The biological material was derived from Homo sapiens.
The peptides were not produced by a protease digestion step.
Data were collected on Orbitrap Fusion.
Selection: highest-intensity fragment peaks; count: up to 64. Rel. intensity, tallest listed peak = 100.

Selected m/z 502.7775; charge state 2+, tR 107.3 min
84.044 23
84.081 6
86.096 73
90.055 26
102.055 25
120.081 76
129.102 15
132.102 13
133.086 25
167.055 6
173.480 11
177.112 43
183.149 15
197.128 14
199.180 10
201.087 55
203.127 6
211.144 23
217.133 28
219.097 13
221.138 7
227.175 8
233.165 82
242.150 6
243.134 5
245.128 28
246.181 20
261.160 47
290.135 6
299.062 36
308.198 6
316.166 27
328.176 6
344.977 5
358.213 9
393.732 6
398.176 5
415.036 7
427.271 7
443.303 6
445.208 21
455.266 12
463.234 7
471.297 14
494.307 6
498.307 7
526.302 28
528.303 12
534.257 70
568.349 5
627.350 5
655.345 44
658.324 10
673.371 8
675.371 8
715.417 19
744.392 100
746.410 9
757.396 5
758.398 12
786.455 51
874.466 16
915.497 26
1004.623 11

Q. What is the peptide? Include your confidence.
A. FIPLPFAEA
Confidence: 99%

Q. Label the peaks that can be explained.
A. [(744.392, "y7"), (233.165, "a2"), (120.081, "imm F"), (86.096, "imm L/I"), (534.257, "y5"), (201.087, "y2-H2O"), (786.455, "b7"), (261.160, "b2"), (655.345, "internal PLPFAE"), (245.128, "internal PF"), (526.302, "internal PLPFA"), (217.133, "internal PF-CO"), (316.166, "internal PFA"), (915.497, "b8"), (90.055, "y1"), (102.055, "imm E"), (211.144, "internal IP"), (84.044, "imm E-H2O"), (445.208, "internal PFAE"), (715.417, "b6"), (183.149, "internal IP-CO"), (471.297, "b4"), (219.097, "y2"), (455.266, "internal PLPF"), (358.213, "b3"), (308.198, "internal PLP"), (443.303, "a4"), (290.135, "y3"), (568.349, "b5")]

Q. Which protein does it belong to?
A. Centrosomal protein of 295 kDa (CEP295, Q9C0D2), residues 1655 to 1663.